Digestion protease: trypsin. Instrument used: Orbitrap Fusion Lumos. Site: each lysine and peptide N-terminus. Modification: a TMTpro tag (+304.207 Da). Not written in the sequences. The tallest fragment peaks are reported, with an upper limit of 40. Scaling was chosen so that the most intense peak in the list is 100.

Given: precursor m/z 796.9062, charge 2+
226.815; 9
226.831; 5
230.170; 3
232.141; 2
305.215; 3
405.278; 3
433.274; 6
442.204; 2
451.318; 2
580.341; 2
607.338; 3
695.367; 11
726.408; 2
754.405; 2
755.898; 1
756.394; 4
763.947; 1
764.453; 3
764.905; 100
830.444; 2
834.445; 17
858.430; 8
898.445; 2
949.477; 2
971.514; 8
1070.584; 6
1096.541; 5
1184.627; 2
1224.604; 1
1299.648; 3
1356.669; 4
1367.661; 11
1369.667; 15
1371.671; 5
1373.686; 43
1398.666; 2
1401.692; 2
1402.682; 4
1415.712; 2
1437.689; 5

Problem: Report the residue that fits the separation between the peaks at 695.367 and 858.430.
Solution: Between the peaks lies a gap of 163.063, matching tyrosine (Y), for which the residue mass is 163.063.

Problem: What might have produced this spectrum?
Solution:
- QFDYLVNSM[Oxidation]R 0.99

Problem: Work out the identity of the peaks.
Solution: 305.22 intact tag, 405.28 a1, 433.27 b1, 580.34 b2, 695.37 b3, 764.91 precursor-CH4SO^2, 834.45 y7-CH4SO, 858.43 b4, 898.45 y7, 949.48 y8-CH4SO, 971.51 b5, 1070.58 b6, 1096.54 y9-CH4SO, 1184.63 b7

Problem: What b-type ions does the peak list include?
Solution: b1, b2, b3, b4, b5, b6 and b7.